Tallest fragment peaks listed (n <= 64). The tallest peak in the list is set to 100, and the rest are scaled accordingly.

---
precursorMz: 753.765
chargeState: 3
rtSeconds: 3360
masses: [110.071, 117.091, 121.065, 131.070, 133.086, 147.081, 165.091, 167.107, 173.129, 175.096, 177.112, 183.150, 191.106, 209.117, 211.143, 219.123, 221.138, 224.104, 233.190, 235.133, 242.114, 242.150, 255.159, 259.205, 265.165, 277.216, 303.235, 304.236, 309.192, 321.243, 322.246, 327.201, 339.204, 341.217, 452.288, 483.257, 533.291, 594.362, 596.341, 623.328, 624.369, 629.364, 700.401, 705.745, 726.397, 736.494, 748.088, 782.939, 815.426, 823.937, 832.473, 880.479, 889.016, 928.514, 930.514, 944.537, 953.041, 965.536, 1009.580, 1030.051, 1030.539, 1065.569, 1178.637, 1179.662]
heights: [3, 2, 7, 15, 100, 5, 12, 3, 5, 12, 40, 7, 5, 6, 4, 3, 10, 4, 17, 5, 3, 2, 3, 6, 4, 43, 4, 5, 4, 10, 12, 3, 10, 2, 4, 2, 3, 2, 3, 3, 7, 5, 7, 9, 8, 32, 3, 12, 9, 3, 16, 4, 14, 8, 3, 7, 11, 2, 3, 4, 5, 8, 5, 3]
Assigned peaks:
| m/z | ion |
|---|---|
| 629.364 | y6+ |
| 700.401 | y7+ |
| 815.426 | y8+ |
| 928.514 | y9+ |
| 1065.569 | y10+ |
| 533.291 | y10++ |
| 726.397 | y14++ |
| 782.939 | y15++ |
| 832.473 | y16++ |
| 889.016 | y17++ |
| 953.041 | y18++ |
| 1009.580 | y19++ |
| 705.745 | y20+++ |
| 242.114 | b3+ |
| 483.257 | b5+ |
| 596.341 | b6+ |
| 944.537 | y18-NH3++ |
| 224.104 | b3-H2O+ |
| 965.536 | b10-NH3+ |
| 748.088 | precursor-NH3+++ |
| 339.204 | internal PLQ |
| 341.217 | internal QLV |
| 452.288 | internal PLQL |
| 110.071 | H immonium |
Peptide call: GSPLQLVLSSVLHIDAPTGNIK [high, 99%]
Formula: C101H171N27O31
Matched intensity: 27%
Backbone bonds with an ion: 12 of 21
Protein match: ABC3 transporter permease protein domain-containing protein (Celly_1588, F0RA68)
Location: 61-82
Precursor neutral mass: 2258.273 Da
Order not shown by the fragments: G1-S2, S9-L12, P17-K22

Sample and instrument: Species listed for the study: Cellulophaga lytica and Pseudosulfitobacter pseudonitzschiae. Sample conditions: material: cells from agar colonies; medium: RMAR agar (1.2% agar). The protease here was trypsin. Spectra from Orbitrap Exploris 480, fragmentation method HCD.